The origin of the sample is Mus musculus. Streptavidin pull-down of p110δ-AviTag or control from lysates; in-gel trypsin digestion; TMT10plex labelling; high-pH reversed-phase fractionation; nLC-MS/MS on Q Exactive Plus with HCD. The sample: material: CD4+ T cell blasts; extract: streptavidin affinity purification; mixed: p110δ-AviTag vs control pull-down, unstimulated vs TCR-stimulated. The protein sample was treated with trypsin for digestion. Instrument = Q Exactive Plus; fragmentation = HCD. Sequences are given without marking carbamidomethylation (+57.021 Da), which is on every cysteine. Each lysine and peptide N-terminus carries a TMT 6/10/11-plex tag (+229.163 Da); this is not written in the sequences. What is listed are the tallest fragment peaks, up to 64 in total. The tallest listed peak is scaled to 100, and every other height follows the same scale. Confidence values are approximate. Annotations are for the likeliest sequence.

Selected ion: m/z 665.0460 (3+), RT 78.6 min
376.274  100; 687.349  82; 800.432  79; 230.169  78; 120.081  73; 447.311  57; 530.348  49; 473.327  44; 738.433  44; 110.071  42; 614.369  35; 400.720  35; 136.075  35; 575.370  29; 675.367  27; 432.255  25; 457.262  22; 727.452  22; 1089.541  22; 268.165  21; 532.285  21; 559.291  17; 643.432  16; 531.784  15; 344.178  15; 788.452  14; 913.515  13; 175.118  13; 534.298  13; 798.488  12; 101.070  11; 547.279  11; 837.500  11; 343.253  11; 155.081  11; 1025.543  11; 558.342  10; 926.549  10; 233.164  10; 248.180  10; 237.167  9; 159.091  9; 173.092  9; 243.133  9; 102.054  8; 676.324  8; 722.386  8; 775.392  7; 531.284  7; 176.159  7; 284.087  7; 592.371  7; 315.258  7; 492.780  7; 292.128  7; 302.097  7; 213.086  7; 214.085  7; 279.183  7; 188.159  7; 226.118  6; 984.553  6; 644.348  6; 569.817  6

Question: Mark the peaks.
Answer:
m/z 376.274: y1+ +K
m/z 447.311: y2+ +A
m/z 575.370: y3+ +Q
m/z 738.433: y4+ +Y
m/z 837.500: y5+ +V
m/z 559.291: b3+ +EAE
m/z 687.349: b4+ +Q
m/z 800.432: b5+ +I
m/z 913.515: b6+ +L
m/z 984.553: b7+ +A
m/z 558.342: y3-NH3+
m/z 101.070: Q immonium
m/z 102.054: E immonium
m/z 136.075: Y immonium
m/z 230.169: tag ion

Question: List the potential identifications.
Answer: EAEQILATAVYQAK
Confidence: secure, 99%
Alternatives: none in contention

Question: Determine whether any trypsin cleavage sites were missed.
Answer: No.